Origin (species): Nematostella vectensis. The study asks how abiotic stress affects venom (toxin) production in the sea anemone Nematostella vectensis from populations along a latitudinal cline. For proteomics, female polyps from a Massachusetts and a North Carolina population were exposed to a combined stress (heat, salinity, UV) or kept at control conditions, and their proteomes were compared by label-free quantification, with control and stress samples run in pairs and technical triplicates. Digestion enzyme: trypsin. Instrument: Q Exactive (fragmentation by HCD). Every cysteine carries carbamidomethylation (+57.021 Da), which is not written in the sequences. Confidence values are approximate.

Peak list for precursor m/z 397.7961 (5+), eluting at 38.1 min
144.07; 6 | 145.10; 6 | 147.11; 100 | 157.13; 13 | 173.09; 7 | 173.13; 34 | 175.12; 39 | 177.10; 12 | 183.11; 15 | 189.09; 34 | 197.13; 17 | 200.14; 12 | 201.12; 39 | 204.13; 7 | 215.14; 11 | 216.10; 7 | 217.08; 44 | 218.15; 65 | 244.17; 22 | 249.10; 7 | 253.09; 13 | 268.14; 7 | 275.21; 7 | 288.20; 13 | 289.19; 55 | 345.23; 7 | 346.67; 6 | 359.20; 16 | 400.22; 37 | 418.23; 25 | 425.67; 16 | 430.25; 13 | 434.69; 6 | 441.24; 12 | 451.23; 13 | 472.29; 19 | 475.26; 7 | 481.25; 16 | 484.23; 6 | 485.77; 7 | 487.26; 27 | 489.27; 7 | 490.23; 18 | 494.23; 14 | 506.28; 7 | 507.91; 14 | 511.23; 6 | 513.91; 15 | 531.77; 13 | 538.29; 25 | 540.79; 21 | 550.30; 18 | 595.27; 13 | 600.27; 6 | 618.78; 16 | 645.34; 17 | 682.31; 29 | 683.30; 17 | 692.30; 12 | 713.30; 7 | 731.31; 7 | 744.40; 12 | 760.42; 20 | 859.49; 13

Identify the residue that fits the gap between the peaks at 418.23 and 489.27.
The separation is 71.04, consistent with alanine (A) at residue mass 71.04.

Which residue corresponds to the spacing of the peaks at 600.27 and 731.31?
The step is 131.04; methionine (M) has residue mass 131.04 and matches it.

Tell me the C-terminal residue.
Lysine, symbol K.

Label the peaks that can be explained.
- y1, 147.11
- y2, 218.15
- y3, 289.19
- y3(2+), 145.10
- y4, 418.23
- y5, 489.27
- b5, 600.27
- b6, 731.31
- b7(2+), 434.69
- b11(2+), 692.30
- y2-18, 200.14
- y2-17, 201.12
- y4-18, 400.22
- y9-18(2+), 485.77
- b2-18, 268.14
- b4-18, 511.23
- b6-18, 713.30
- b10-18(2+), 618.78
- b11-18(2+), 683.30

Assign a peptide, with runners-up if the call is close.
ERENAMHEKEELAEAAK (prob. 0.98)

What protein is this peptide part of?
FERM domain-containing protein (NEMVEDRAFT_v1g247943, A7SXF9), residues 408 to 424.

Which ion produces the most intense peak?
Peak at m/z 147.11, assigned y1: the last residue (K), charge 1+.